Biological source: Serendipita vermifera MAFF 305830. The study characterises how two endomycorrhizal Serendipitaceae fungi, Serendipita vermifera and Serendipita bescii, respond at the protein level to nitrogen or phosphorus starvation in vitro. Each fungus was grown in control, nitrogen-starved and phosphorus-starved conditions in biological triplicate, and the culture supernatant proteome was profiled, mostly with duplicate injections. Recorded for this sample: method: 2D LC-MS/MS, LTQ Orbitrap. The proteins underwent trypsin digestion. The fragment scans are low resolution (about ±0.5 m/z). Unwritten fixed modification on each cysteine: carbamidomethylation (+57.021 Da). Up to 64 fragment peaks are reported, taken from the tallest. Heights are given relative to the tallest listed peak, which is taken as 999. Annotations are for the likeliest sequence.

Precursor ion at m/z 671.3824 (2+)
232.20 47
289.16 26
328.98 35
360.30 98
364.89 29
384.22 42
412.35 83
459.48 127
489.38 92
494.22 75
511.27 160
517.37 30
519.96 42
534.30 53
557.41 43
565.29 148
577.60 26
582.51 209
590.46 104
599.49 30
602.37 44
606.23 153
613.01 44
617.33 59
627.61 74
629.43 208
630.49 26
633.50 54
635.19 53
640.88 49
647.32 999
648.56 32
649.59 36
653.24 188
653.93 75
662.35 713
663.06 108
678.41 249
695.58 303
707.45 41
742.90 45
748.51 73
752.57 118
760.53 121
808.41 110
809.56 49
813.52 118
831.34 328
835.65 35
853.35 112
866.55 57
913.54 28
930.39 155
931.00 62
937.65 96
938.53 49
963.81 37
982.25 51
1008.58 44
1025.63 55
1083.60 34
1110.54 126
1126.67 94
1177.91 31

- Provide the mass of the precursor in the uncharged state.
  1340.750 Da, i.e. (m/z − 1.00728) × 2.

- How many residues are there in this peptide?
  13 residues.

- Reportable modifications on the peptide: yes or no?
  No.

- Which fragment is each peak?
  232.20 is y_2, 360.30 is y_3, 489.38 is y_4, 590.46 is y_5, 647.32 is y_6, 760.53 is y_7, 831.34 is y_8, 930.39 is y_9, 412.35 is b_4, 511.27 is b_5, 582.51 is b_6, 695.58 is b_7, 752.57 is b_8, 1110.54 is b_11, 629.43 is y_6-H2O, 813.52 is y_8-H2O, 913.54 is y_9-NH3, 1025.63 is y_10-H2O, 565.29 is b_6-NH3, 678.41 is b_7-NH3, 835.65 is b_9-H2O, 384.22 is a_4, 662.35 is precursor-H2O++

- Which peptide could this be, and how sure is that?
  ALNIVALGTEQGR, probability 0.99